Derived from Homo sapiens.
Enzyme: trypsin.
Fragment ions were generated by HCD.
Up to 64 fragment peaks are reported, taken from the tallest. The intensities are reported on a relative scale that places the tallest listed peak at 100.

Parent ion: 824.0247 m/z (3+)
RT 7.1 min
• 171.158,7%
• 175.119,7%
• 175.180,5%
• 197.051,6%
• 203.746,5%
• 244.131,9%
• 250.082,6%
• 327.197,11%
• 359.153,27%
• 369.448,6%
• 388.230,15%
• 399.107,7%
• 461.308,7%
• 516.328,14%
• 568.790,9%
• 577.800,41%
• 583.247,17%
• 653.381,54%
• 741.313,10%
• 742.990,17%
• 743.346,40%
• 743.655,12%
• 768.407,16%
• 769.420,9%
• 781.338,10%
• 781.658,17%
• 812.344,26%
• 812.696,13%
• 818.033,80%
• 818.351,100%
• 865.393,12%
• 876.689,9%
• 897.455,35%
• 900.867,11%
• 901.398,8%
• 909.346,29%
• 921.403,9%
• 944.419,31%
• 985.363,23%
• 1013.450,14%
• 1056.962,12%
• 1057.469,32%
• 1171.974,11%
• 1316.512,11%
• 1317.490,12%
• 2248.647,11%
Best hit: KDDSHSAEDSEDEKEDHKNVR
How sure: highly likely
PTMs: none; Chemical formula: C97H152N32O44; From protein: Nuclear ubiquitous casein and cyclin-dependent kinase substrate 1 (NUCKS1, Q9H1E3); Stretches of unproven order: K1-D2, S4-H5, S6-A7, E8-D9, S10-D12, E13-K14, N19-V20
What each peak is: 175.119 (y1), 244.131 (b2), 327.197 (y5(2+)), 359.153 (b3), 388.230 (y3), 516.328 (y4), 568.790 (y9-H2O(2+)), 577.800 (y9(2+)), 583.247 (b5), 653.381 (y5), 741.313 (b7), 742.990 (y19(3+)), 743.346 (y12(2+)), 768.407 (y6), 818.033 (p-H2O(3+)), 818.351 (p-NH3(3+)), 865.393 (y14(2+)), 897.455 (y7), 909.346 (b16(2+)), 944.419 (y16(2+)), 1316.512 (b12)